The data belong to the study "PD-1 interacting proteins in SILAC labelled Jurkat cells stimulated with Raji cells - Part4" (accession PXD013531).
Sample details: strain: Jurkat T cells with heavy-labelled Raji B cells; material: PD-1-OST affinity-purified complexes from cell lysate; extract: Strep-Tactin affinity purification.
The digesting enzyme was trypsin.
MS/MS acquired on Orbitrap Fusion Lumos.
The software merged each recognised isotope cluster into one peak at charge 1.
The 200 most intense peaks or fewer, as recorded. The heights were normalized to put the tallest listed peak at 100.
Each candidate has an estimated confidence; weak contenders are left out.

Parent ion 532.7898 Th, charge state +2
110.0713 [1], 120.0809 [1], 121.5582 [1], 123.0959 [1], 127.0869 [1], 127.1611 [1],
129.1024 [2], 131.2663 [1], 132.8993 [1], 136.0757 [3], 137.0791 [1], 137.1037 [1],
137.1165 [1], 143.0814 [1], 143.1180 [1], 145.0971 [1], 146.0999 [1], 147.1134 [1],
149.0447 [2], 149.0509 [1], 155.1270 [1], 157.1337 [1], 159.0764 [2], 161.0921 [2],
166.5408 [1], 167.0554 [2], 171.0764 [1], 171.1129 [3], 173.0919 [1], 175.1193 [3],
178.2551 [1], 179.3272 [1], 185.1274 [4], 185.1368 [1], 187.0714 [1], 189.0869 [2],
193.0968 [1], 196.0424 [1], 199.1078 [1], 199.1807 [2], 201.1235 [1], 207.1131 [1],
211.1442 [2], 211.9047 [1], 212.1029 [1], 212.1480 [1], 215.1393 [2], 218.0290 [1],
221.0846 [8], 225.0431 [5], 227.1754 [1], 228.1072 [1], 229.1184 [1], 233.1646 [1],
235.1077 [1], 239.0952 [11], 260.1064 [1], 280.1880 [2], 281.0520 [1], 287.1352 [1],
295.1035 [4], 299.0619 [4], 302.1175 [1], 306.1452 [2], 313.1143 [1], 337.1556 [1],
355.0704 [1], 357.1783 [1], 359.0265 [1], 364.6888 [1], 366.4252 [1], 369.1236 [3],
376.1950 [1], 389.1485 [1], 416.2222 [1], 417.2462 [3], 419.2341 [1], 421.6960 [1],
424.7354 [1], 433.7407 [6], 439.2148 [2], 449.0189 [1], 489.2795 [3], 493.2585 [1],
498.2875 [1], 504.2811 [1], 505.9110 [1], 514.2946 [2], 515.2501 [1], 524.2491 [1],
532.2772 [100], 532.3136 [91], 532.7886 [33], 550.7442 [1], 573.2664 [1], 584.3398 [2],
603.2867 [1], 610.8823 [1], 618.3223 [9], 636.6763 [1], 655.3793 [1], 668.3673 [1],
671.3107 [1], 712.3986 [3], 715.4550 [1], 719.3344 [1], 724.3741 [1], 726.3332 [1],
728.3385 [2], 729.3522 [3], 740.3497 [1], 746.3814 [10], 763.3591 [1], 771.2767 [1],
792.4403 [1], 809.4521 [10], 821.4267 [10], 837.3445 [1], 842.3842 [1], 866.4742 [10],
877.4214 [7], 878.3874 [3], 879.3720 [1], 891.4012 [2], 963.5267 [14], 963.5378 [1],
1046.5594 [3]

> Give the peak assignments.
a2 at 171.11, y1 at 185.13, b2 at 199.11, internal GPG at 212.10, internal AQS at 287.14, y9-18^2+ at 424.74, y9^2+ at 433.74, prec^2+ at 532.79, y5 at 584.34, y6 at 655.38, y7 at 712.40, y8 at 809.45, y9 at 866.47, y10 at 963.53

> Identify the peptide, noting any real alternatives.
TPGPGAQSALR(+10.01) (confident)

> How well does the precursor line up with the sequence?
Computed m/z 532.7898, giving +0.1 ppm error.

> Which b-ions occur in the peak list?
b2.

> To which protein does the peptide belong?
Small ribosomal subunit protein uS11 (RPS14, P62263), residues 107 to 117.

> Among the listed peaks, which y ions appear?
y1, y5, y6, y7, y8, y9 and y10.